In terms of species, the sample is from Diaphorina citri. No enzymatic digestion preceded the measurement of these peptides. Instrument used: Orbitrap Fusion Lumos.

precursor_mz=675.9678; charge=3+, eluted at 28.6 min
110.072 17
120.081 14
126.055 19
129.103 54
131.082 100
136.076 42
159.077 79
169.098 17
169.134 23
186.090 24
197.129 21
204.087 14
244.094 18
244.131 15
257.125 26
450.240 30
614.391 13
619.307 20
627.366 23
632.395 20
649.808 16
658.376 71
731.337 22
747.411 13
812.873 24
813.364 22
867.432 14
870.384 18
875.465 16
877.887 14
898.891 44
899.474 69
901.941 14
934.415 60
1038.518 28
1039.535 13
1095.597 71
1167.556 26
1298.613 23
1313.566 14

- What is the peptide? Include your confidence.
  SAAGDYYMEYQKRESDI
Conf.: near certain, 99%
Runners-up: -

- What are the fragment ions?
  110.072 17 ?
120.081 14 ?
126.055 19 ?
129.103 54 ?
131.082 100 a2
136.076 42 Y immonium
159.077 79 b2
169.098 17 ?
169.134 23 ?
186.090 24 ?
197.129 21 ?
204.087 14 ?
244.094 18 internal-AGD
244.131 15 ?
257.125 26 ?
450.240 30 ?
614.391 13 ?
619.307 20 y5
627.366 23 ?
632.395 20 ?
649.808 16 y10^2+
658.376 71 ?
731.337 22 y11^2+
747.411 13 y6
812.873 24 y12^2+
813.364 22 ?
867.432 14 ?
870.384 18 y13^2+
875.465 16 y7
877.887 14 ?
898.891 44 y14^2+
899.474 69 ?
901.941 14 ?
934.415 60 y15^2+
1038.518 28 y8
1039.535 13 ?
1095.597 71 ?
1167.556 26 y9
1298.613 23 y10
1313.566 14 ?

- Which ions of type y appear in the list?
  y5, y6, y7, y8, y9, y10, y11, y12, y13, y14 and y15.